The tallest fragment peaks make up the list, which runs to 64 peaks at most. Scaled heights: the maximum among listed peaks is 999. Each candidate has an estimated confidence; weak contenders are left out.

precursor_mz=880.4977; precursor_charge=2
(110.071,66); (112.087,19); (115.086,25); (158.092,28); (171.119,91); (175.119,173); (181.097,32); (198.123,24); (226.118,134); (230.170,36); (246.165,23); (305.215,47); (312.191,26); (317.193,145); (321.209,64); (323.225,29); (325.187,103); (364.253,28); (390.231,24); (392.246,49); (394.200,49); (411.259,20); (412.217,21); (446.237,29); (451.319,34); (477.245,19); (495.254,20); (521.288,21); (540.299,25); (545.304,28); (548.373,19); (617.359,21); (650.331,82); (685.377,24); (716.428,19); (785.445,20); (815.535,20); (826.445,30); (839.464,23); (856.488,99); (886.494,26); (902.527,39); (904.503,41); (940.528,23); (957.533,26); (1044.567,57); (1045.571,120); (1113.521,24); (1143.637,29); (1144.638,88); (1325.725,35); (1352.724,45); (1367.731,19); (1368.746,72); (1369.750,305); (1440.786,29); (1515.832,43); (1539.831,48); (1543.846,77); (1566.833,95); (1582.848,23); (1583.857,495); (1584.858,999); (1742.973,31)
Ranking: no reliable match
Neutral mass: 1758.981 Da

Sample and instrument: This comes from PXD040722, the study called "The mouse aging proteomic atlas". The analysed material came from Mus musculus. Sample details: strain: C57BL/6J; genotype: wild type; mixed in run: ages 6, 15, 24 and 30 months. The peptides result from digestion with trypsin. Tandem mass spectra were obtained on Orbitrap Fusion Lumos.